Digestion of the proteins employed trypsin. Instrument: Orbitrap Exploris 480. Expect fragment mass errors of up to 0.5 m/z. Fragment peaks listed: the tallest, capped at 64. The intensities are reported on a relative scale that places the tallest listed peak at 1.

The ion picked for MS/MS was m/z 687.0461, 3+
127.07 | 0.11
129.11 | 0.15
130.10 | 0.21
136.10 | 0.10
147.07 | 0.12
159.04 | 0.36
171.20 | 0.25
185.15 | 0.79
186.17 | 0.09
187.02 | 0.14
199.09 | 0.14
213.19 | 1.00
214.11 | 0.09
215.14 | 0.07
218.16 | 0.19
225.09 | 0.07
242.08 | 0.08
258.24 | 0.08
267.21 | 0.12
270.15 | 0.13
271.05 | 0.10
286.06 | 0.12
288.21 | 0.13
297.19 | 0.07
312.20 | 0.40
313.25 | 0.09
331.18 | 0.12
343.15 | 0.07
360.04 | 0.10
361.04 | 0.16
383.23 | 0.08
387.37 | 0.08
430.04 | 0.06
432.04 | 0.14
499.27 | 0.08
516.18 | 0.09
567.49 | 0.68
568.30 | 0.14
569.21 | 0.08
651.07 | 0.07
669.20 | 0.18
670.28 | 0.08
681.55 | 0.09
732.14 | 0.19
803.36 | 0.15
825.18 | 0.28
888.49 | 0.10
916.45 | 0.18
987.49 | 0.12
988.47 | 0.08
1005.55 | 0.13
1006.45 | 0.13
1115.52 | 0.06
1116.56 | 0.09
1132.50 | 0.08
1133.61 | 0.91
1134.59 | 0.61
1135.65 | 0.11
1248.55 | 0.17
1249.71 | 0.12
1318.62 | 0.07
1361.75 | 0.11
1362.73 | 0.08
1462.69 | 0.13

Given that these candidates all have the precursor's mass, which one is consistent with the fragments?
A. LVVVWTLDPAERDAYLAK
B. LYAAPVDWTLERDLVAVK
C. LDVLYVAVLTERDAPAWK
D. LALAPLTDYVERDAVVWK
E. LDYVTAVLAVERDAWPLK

Option A. Count the b and y ions that match: 13 for A, 4 for B, 2 for C, 3 for D and 2 for E.

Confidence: 99%
What each peak is:
213.19: b2
1133.61: y10
185.15: a2
567.49: y10^2
1134.59: y10 M+1
312.20: b3
159.04: W immonium
825.18: y14^2
130.10: y1-17
218.16: y2
732.14: y13^2
1248.55: y11
129.11: y1-18
1462.69: y13
1005.55: b9-18
147.07: y1
1249.71: y11 M+1
331.18: y3
1361.75: y12 or b12-18
136.10: Y immonium
681.55: y12^2 or b12-18^2
1116.56: y10-17
383.23: a4
1115.52: y10-18